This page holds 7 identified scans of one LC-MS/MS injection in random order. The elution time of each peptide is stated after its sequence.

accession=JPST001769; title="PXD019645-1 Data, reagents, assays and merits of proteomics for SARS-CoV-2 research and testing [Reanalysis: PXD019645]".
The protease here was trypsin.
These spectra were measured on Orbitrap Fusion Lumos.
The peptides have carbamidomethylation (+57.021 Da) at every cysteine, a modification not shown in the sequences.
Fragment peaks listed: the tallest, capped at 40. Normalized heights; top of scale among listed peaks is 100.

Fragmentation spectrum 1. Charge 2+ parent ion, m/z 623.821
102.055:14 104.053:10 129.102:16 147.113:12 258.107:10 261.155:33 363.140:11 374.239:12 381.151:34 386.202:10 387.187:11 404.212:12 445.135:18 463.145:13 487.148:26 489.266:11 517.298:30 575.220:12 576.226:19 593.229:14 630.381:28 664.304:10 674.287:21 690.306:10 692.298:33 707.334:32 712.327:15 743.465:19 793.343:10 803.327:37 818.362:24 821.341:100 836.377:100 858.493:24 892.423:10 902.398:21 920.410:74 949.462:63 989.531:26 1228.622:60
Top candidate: QEMDLLLQEK
Posterior probability: 0.99
Peak assignments:
102.055 14 Imm-E
104.053 10 Imm-M
129.102 16 y1-H2O+
147.113 12 y1+
258.107 10 b2+
261.155 33 unknown
363.140 11 unknown
374.239 12 unknown
381.151 34 unknown
386.202 10 y3-H2O+
387.187 11 y3-NH3+
404.212 12 y3+
445.135 18 unknown
463.145 13 unknown
487.148 26 b4-NH3+
489.266 11 unknown
517.298 30 y4+
575.220 12 unknown
576.226 19 unknown
593.229 14 unknown
630.381 28 y5+
664.304 10 unknown
674.287 21 unknown
690.306 10 unknown
692.298 33 unknown
707.334 32 unknown
712.327 15 b6-H2O+
743.465 19 y6+
793.343 10 unknown
803.327 37 unknown
818.362 24 unknown
821.341 100 unknown
836.377 100 unknown
858.493 24 y7+
892.423 10 unknown
902.398 21 unknown
920.410 74 unknown
949.462 63 unknown
989.531 26 y8+
1228.622 60 unknown
RT (min): 10.8

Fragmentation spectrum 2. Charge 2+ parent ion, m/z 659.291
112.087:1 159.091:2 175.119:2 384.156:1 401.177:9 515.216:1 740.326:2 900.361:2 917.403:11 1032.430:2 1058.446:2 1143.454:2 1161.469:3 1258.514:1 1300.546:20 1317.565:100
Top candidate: REDGGPQCWGR
Posterior probability: 0.99
Peak assignments:
112.087 1 Imm-R-NH3
159.091 2 Imm-W
175.119 2 y1+
384.156 1 unknown
401.177 9 b3+
515.216 1 b5+
740.326 2 b7+
900.361 2 b8+
917.403 11 y8+
1032.430 2 y9+
1058.446 2 unknown
1143.454 2 b10+
1161.469 3 y10+
1258.514 1 unknown
1300.546 20 unknown
1317.565 100 parent+
RT (min): 4.1

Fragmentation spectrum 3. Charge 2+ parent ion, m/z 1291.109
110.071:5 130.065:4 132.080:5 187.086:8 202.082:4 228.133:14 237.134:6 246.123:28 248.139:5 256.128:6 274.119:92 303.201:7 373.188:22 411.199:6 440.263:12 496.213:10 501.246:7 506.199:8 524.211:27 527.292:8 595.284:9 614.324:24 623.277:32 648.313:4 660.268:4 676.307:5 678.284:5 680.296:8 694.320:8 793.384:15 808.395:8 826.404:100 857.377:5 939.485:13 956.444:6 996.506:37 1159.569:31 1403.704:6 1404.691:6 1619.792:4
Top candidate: SWVQFNSNSQLMYGLPDSSHVGK
Posterior probability: 0.99
Peak assignments:
110.071 5 Imm-H
130.065 4 unknown
132.080 5 unknown
187.086 8 unknown
202.082 4 NS internal
228.133 14 VQ internal
237.134 6 HV internal
246.123 28 a2+
248.139 5 unknown
256.128 6 unknown
274.119 92 b2+
303.201 7 y3+
373.188 22 b3+
411.199 6 SSHV internal
440.263 12 y4+
496.213 10 unknown
501.246 7 b4+
506.199 8 unknown
524.211 27 PDSSH internal
527.292 8 y5+
595.284 9 unknown
614.324 24 y6+
623.277 32 PDSSHV internal
648.313 4 b5+
660.268 4 unknown
676.307 5 unknown
678.284 5 unknown
680.296 8 unknown
694.320 8 unknown
793.384 15 unknown
808.395 8 y8-H2O+
826.404 100 y8+
857.377 5 unknown
939.485 13 y9+
956.444 6 unknown
996.506 37 y10+
1159.569 31 y11+
1403.704 6 y13+
1404.691 6 unknown
1619.792 4 unknown
RT (min): 12.7

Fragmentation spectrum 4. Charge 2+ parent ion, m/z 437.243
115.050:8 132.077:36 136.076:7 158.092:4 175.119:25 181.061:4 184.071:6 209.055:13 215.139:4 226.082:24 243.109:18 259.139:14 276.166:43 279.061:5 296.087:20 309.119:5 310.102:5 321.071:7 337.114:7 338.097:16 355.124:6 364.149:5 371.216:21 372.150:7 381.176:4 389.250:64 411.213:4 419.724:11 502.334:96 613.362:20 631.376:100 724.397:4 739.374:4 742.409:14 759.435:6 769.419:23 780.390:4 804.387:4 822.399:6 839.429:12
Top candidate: NQELLTR
Posterior probability: 0.99
Peak assignments:
115.050 8 unknown
132.077 36 unknown
136.076 7 unknown
158.092 4 y1-NH3+
175.119 25 y1+
181.061 4 unknown
184.071 6 unknown
209.055 13 unknown
215.139 4 LT internal
226.082 24 b2-NH3+
243.109 18 b2+
259.139 14 y2-NH3+
276.166 43 y2+
279.061 5 unknown
296.087 20 unknown
309.119 5 unknown
310.102 5 unknown
321.071 7 unknown
337.114 7 unknown
338.097 16 unknown
355.124 6 b3-NH3+
364.149 5 unknown
371.216 21 y6-H2O++
372.150 7 b3+
381.176 4 unknown
389.250 64 y3+
411.213 4 unknown
419.724 11 unknown
502.334 96 y4+
613.362 20 y5-H2O+
631.376 100 y5+
724.397 4 unknown
739.374 4 unknown
742.409 14 y6-NH3+
759.435 6 y6+
769.419 23 unknown
780.390 4 unknown
804.387 4 unknown
822.399 6 unknown
839.429 12 unknown
RT (min): 5.1

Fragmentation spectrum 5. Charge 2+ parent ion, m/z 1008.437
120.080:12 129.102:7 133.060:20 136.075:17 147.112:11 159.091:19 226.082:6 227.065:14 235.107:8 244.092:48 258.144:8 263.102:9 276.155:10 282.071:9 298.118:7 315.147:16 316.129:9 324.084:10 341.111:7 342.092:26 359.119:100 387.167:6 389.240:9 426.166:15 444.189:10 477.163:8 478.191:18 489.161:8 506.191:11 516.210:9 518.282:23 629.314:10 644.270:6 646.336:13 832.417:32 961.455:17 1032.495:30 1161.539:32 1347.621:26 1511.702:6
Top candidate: DQDFYWEAEWQELEK
Posterior probability: 0.99
Peak assignments:
120.080 12 Imm-F
129.102 7 y1-H2O+
133.060 20 unknown
136.075 17 Imm-Y
147.112 11 y1+
159.091 19 Imm-W
226.082 6 b2-H2O+
227.065 14 b2-NH3+
235.107 8 DF-CO internal
244.092 48 b2+
258.144 8 y2-H2O+
263.102 9 DF internal
276.155 10 y2+
282.071 9 unknown
298.118 7 WE-H2O internal
315.147 16 WQ internal
316.129 9 WE internal
324.084 10 unknown
341.111 7 b3-H2O+
342.092 26 b3-NH3+
359.119 100 b3+
387.167 6 WEA internal
389.240 9 y3+
426.166 15 DFY internal
444.189 10 EWQ internal
477.163 8 unknown
478.191 18 a4+
489.161 8 b4-NH3+
506.191 11 b4+
516.210 9 WEAE internal
518.282 23 y4+
629.314 10 y5-NH3+
644.270 6 unknown
646.336 13 y5+
832.417 32 y6+
961.455 17 y7+
1032.495 30 y8+
1161.539 32 y9+
1347.621 26 y10+
1511.702 6 unknown
RT (min): 16.0

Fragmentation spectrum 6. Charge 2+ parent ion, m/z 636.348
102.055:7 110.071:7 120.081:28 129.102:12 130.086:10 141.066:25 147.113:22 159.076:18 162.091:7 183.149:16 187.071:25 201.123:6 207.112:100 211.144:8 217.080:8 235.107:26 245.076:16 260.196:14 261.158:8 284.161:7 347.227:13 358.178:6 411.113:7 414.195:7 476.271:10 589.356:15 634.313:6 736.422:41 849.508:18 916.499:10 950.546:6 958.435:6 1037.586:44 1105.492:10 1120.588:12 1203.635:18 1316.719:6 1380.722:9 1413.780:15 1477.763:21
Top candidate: SFSTLFLETVK
Posterior probability: 0.99
Peak assignments:
102.055 7 Imm-E
110.071 7 unknown
120.081 28 Imm-F
129.102 12 y1-H2O+
130.086 10 y1-NH3+
141.066 25 unknown
147.113 22 y1+
159.076 18 unknown
162.091 7 unknown
183.149 16 unknown
187.071 25 unknown
201.123 6 TV internal
207.112 100 a2+
211.144 8 unknown
217.080 8 unknown
235.107 26 b2+
245.076 16 unknown
260.196 14 unknown
261.158 8 LF internal
284.161 7 unknown
347.227 13 y3+
358.178 6 unknown
411.113 7 unknown
414.195 7 unknown
476.271 10 y4+
589.356 15 y5+
634.313 6 unknown
736.422 41 y6+
849.508 18 y7+
916.499 10 unknown
950.546 6 y8+
958.435 6 unknown
1037.586 44 y9+
1105.492 10 unknown
1120.588 12 unknown
1203.635 18 unknown
1316.719 6 unknown
1380.722 9 unknown
1413.780 15 unknown
1477.763 21 unknown
RT (min): 13.8

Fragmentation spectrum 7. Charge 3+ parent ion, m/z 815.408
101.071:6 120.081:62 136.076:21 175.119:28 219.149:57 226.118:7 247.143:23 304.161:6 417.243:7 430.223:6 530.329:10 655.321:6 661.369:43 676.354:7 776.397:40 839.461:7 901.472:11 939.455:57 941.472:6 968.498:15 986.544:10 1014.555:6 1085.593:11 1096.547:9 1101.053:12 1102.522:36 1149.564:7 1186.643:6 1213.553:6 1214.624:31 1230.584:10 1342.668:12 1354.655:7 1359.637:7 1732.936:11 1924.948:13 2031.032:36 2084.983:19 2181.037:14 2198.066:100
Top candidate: FVLCRPQLAEQYYDMLIER
Posterior probability: 0.99
Peak assignments:
101.071 6 Imm-Q
120.081 62 Imm-F
136.076 21 Imm-Y
175.119 28 y1+
219.149 57 a2+
226.118 7 PQ internal
247.143 23 b2+
304.161 6 y2+
417.243 7 y3+
430.223 6 LCR internal
530.329 10 y4+
655.321 6 unknown
661.369 43 y5+
676.354 7 b5+
776.397 40 y6+
839.461 7 unknown
901.472 11 b7+
939.455 57 y7+
941.472 6 unknown
968.498 15 unknown
986.544 10 unknown
1014.555 6 b8+
1085.593 11 b9+
1096.547 9 unknown
1101.053 12 unknown
1102.522 36 y8+
1149.564 7 unknown
1186.643 6 a10+
1213.553 6 y9-NH3+
1214.624 31 b10+
1230.584 10 y9+
1342.668 12 unknown
1354.655 7 unknown
1359.637 7 y10+
1732.936 11 unknown
1924.948 13 y15+
2031.032 36 unknown
2084.983 19 y16+
2181.037 14 y17-NH3+
2198.066 100 y17+
RT (min): 14.4